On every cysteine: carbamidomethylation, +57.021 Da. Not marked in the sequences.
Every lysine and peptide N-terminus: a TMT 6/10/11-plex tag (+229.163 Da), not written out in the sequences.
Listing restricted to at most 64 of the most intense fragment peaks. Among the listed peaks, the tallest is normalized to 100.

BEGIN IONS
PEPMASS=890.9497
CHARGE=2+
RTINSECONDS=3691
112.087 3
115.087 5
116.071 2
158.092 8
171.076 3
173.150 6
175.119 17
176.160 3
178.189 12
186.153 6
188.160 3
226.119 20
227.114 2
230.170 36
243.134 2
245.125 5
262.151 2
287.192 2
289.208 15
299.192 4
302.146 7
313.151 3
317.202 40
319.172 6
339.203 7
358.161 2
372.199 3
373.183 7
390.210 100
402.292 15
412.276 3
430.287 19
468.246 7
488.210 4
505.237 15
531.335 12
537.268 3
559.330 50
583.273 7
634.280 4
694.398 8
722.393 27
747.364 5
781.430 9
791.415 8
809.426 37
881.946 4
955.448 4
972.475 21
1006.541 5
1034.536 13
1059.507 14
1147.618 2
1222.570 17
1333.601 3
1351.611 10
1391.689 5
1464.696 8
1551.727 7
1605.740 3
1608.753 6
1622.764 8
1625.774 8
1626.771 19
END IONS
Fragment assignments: {"175.119": "y1", "262.151": "y2", "319.172": "y3", "390.210": "y4", "505.237": "y5", "634.280": "y6", "747.364": "y7", "972.475": "y9", "1059.507": "y10", "1222.570": "y11", "1351.611": "y12", "1464.696": "y13", "317.202": "b1", "430.287": "b2", "559.330": "b3", "722.393": "b4", "809.426": "b5", "1034.536": "b7", "1147.618": "b8", "1391.689": "b10", "158.092": "y1-NH3", "245.125": "y2-NH3", "302.146": "y3-NH3", "372.199": "y4-H2O", "373.183": "y4-NH3", "488.210": "y5-NH3", "955.448": "y9-NH3", "1333.601": "y12-H2O", "412.276": "b2-H2O", "791.415": "b5-H2O", "289.208": "a1", "402.292": "a2", "531.335": "a3", "694.398": "a4", "781.430": "a5", "1006.541": "a7", "881.946": "precursor-H2O 2+", "226.119": "internal PQ", "243.134": "internal IE", "313.151": "internal SPQ", "339.203": "internal PQL", "358.161": "internal LED", "468.246": "internal PQLE", "583.273": "internal PQLED", "112.087": "imm(R-NH3)", "230.170": "tag ion"}
Leading candidate: SIEYSPQLEDAGSR
Certainty: confident, 99%
Elemental formula: C73[13C]4H122N19[15N]O28; Monoisotopic mass: 1779.8842 Da; Matched intensity: 86%; Bonds covered: 12 of 13; Species: Homo sapiens; Stretches of unproven order: P6-Q7

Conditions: The sample was obtained from Homo sapiens. Digestion enzyme: trypsin. The measurements used Q Exactive as the mass spectrometer and HCD for fragmentation.